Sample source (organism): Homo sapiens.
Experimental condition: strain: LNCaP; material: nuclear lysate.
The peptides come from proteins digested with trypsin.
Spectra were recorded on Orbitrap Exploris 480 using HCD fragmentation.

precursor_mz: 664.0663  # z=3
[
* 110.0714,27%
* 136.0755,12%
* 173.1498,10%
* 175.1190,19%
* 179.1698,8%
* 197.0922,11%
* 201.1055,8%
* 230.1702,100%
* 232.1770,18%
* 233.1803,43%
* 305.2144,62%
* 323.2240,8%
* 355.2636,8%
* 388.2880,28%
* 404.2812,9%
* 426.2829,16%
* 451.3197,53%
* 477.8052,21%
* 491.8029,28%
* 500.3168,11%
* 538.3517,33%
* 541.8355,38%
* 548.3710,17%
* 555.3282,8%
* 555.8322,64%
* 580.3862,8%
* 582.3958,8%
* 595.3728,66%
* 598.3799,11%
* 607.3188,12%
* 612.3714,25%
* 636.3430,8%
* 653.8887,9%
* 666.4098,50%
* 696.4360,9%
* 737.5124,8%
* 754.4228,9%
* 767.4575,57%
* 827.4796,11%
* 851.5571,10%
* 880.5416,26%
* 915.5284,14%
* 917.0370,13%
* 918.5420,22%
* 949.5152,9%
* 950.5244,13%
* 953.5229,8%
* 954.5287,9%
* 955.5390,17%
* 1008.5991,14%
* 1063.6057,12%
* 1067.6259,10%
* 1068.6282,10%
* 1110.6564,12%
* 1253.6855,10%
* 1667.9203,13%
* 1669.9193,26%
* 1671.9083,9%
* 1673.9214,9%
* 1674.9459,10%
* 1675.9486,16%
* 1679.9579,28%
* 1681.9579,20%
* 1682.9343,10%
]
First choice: (tmtpro)-K(tmtpro)NMQLTAGSK(tmtpro)
Chance of being right: 99%
Modifications: a TMTpro tag on the N-terminus, a TMTpro tag on K1 and a TMTpro tag on K10
Monoisotopic mass: 1989.1863 Da
Explained intensity: 42%
Bonds covered: 9 of 9
Protein: Pre-mRNA-splicing factor SPF27 (BCAS2, O75934)
Precursor neutral mass: 1989.177 Da
Residues whose order the peaks leave open: none
Marked peaks: 595.3728 [y3], 555.8322 [b4^2], 305.2144 [cleaved tag], 767.4575 [y5], 451.3197 [y1], 666.4098 [y4], 538.3517 [y2], 491.8029 [b3^2], 880.5416 [y6], 612.3714 [b5^2], 426.2829 [b2^2], 1008.5991 [y7], 1110.6564 [b4], 1253.6855 [y9], 851.5571 [b2], 653.8887 [b6-H2O^2], 737.5124 [b1]